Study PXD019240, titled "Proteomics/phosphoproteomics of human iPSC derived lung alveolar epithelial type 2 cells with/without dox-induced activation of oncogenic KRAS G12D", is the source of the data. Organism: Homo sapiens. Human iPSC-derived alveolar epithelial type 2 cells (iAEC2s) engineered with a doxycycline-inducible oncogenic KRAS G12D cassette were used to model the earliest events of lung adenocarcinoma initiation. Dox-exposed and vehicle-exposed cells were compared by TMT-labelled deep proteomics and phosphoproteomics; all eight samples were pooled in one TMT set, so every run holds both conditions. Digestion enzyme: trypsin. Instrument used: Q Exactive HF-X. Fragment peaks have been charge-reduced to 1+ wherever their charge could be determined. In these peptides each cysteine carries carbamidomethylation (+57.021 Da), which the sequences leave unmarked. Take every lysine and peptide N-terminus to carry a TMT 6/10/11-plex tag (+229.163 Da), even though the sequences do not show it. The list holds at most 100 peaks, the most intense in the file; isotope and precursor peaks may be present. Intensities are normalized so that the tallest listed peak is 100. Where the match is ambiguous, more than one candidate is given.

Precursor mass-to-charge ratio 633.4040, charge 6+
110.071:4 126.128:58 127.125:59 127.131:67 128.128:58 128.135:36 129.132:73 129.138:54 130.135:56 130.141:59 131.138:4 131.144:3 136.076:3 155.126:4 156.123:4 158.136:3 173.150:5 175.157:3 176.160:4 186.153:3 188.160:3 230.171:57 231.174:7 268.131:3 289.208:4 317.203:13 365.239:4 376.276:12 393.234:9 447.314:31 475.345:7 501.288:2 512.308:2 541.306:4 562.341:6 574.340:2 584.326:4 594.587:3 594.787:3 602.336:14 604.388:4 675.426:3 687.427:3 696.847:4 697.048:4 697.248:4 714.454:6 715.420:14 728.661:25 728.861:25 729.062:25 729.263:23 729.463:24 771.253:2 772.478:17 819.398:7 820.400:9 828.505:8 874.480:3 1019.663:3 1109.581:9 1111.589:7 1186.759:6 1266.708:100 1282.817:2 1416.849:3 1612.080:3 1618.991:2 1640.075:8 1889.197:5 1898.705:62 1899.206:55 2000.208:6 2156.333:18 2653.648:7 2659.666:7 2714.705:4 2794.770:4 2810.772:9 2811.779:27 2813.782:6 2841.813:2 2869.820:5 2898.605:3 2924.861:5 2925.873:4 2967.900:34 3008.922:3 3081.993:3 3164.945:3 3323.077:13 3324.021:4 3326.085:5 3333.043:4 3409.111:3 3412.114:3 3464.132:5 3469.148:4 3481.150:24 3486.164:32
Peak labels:
376.276: y1 +K
475.345: y2 +V
604.388: y3 +E
675.426: y4 +A
772.478: y5 +P
1186.759: y7 +GK
1416.849: y9 +TE
2156.333: y14
2967.900: y17 +PKK
317.203: b1 +S
501.288: b3 +PS
602.336: b4 +T
715.420: b5 +L
828.505: b6 +L
1282.817: b8 +PK
1640.075: b9 +K
584.326: b4-H2O
289.208: a1
574.340: a4
687.427: a5
1612.080: a9
230.171: tag ion
126.128: reporter
127.125: reporter
127.131: reporter
128.128: reporter
128.135: reporter
129.132: reporter
129.138: reporter
130.135: reporter
130.141: reporter
131.138: reporter
131.144: reporter
231.174: tag ion+i
Possible sequences:
1. SPSTLLPKKPTAIKTEGKPAEVK: 99%
Modifications: only the fixed ones | Share of listed intensity explained: 53% | Bond coverage: 14 of 22 | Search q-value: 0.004 | Precursor neutral mass: 3794.380 Da | Order taken from the database: P2-S3, P7-K8, P10-K14, T15-E16, G17-K18